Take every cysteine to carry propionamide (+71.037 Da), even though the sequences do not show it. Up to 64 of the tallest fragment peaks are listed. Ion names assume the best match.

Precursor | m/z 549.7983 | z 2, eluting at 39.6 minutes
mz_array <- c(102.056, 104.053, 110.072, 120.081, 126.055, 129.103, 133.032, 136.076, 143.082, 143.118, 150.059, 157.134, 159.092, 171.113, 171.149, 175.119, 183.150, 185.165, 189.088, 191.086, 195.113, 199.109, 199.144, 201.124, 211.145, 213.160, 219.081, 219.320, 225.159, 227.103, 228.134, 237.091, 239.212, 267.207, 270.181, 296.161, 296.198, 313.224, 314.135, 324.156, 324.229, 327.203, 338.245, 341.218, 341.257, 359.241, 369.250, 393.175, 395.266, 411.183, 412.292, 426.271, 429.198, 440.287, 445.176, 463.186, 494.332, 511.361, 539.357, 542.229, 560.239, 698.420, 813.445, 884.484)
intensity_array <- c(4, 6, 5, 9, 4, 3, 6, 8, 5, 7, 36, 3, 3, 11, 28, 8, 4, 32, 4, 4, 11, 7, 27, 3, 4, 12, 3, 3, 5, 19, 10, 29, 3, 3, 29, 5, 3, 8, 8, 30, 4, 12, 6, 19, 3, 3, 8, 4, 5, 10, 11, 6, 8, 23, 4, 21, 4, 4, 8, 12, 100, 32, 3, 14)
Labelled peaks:
y1 +M: 150.059
y2 +S: 237.091
y4 +PE: 463.186
y5 +P: 560.239
b2 +VV: 199.144
b3 +A: 270.181
b4 +V: 369.250
b5 +G: 426.271
b6 +L: 539.357
y2-H2O: 219.081
y4-H2O: 445.176
y5-H2O: 542.229
a2: 171.149
a4: 341.257
a6: 511.361
int. VA-CO: 143.118
int. VA: 171.113
int. LP-CO: 183.150
int. PP: 195.113
int. PE-CO: 199.109
int. LP: 211.145
int. PE: 227.103
int. AVG: 228.134
int. PES: 314.135
int. PPE: 324.156
int. VAVG: 327.203
int. AVGL: 341.218
immonium E: 102.056
immonium M: 104.053
Possible identities:
1. VVAVGLPPESM 99%
Modifications: none
Formula: C49H83N11O15S
Monoisotopic mass: 1097.5791 Da
Measured neutral mass: 1097.582 Da
Stretches of unproven order: P8-E9

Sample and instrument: Cleaved with trypsin. Spectra were acquired on Q Exactive.